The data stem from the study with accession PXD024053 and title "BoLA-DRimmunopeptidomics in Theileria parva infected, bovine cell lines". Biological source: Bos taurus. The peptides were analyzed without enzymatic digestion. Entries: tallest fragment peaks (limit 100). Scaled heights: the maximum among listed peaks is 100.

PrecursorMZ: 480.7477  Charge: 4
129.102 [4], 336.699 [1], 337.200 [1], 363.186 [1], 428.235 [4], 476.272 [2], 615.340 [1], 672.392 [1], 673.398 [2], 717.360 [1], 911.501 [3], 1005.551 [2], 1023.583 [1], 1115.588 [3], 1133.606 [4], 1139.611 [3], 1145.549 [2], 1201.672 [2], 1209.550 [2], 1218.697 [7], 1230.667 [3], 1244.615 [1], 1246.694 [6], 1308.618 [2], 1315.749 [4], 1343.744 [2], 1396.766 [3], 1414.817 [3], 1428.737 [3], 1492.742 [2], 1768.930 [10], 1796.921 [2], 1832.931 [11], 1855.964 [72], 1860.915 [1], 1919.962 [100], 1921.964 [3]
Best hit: RRDAIVAELDREM(+15.99)SRS, high
Elemental formula: C76H134N28O28S
Monoisotopic mass: 1918.9643 Da
Precursor mass error: -1.4 ppm
Cleavages seen: 5 of 15
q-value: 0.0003
Source protein: Coatomer subunit epsilon (COPE, Q28104)
Species: Bos taurus
Order not fixed by the main ion series: R1-D3, A4-I5, A7-E8, L9-D10, R11-S16
Fragment annotation: 428.235 b3, 717.360 y6-CH4SO, 911.501 b8, 1139.611 b10, 1145.549 y10-CH4SO, 1209.550 y10, 1244.615 y11-CH4SO, 1308.618 y11, 1428.737 y13-CH4SO, 1492.742 y13, 1796.921 b15-H2O, 1919.962 p